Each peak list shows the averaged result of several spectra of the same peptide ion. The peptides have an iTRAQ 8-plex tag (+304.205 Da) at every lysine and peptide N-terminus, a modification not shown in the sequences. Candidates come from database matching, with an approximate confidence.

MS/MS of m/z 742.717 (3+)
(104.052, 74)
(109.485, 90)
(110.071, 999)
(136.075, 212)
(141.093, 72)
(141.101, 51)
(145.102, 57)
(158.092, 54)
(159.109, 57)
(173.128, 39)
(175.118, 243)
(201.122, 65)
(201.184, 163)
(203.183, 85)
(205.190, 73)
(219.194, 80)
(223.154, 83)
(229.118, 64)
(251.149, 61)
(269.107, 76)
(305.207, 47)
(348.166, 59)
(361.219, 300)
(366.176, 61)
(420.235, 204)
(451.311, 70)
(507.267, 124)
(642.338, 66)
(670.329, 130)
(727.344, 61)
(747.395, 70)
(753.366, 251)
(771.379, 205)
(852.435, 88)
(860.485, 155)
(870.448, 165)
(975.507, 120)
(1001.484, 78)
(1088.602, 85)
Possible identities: {"DSYTVMHLDLASLDSVR": "99%"}
Molecular formula: C89[13C]7H156N25[15N]O32S; Calculated monoisotopic mass: 2225.1305 Da; Backbone bonds with an ion: 12 of 16; Order not fixed by the main ion series: A11-D14, S15-V16
Peak assignments: 175.12 = y1; 361.22 = y3; 747.40 = y7; 860.49 = y8; 975.51 = y9; 1088.60 = y10; 420.24 = b1; 507.27 = b2; 670.33 = b3; 771.38 = b4; 870.45 = b5; 1001.48 = b6; 158.09 = y1-NH3; 753.37 = b4-H2O; 852.44 = b5-H2O; 642.34 = a3; 173.13 = internal TV-CO; 201.12 = internal TV; 223.15 = internal HL-CO; 229.12 = internal LD; 251.15 = internal HL; 269.11 = internal MH; 366.18 = internal HLD; 104.05 = imm. M; 110.07 = imm. H; 136.08 = imm. Y; 305.21 = cleaved tag

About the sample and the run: Sample: Arabidopsis thaliana. Ion dissociation was performed by HCD.